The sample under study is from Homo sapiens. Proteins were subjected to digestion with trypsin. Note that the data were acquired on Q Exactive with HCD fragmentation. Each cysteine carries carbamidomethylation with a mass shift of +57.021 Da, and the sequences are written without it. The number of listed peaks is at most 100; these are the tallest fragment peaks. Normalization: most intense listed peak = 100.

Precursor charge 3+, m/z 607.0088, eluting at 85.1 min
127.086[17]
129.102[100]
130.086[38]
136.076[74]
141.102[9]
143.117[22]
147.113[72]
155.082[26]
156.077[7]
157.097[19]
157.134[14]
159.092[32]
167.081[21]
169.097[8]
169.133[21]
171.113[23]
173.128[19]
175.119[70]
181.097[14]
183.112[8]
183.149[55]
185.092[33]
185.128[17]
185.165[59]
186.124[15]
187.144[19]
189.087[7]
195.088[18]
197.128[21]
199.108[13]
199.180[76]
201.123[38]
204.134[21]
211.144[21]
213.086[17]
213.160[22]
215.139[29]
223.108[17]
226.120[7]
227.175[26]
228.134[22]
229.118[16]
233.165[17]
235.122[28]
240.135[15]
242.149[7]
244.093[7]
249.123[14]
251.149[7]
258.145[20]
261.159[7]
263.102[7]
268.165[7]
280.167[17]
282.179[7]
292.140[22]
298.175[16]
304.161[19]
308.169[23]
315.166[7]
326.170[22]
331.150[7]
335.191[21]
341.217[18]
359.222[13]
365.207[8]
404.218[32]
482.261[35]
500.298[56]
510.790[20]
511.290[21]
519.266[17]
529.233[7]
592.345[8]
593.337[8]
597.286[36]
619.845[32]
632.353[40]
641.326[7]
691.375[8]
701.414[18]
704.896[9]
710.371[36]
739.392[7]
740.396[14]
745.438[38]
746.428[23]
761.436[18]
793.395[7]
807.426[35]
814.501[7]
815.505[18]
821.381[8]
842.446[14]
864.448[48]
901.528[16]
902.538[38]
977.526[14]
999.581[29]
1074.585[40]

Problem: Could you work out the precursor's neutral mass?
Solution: 1818.005 Da, the result of (m/z minus 1.00728) times 3.

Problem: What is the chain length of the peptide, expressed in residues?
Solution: 17 residues in total.

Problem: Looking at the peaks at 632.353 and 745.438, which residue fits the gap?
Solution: Measured gap 113.085 versus residue mass 113.084: a match to leucine or isoleucine (L/I).

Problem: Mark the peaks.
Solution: 129.102 -> y1-H2O; 130.086 -> y1-NH3; 147.113 -> y1; 159.092 -> y3-H2O++; 199.180 -> a2; 227.175 -> b2; 268.165 -> int. GIP; 292.140 -> int. PHG; 308.169 -> b6-NH3++; 326.170 -> int. PLD; 335.191 -> y3; 341.217 -> b3; 404.218 -> y7++; 482.261 -> y4; 597.286 -> y5; 632.353 -> b6; 691.375 -> y13++; 710.371 -> y6; 745.438 -> b7; 807.426 -> y7; 864.448 -> y8; 977.526 -> y9; 1074.585 -> y10

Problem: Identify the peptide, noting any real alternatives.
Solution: ILNPHGIPLGPLDFSTK (prob. 99%)

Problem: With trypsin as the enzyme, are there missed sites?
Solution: No site was missed.

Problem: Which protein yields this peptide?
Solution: Serine/threonine-protein kinase VRK2 (VRK2, Q86Y07), residues 312 to 328.

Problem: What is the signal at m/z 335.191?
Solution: The ion at m/z 335.191 is y3, corresponding to the last 3 residues (STK), charge 1+.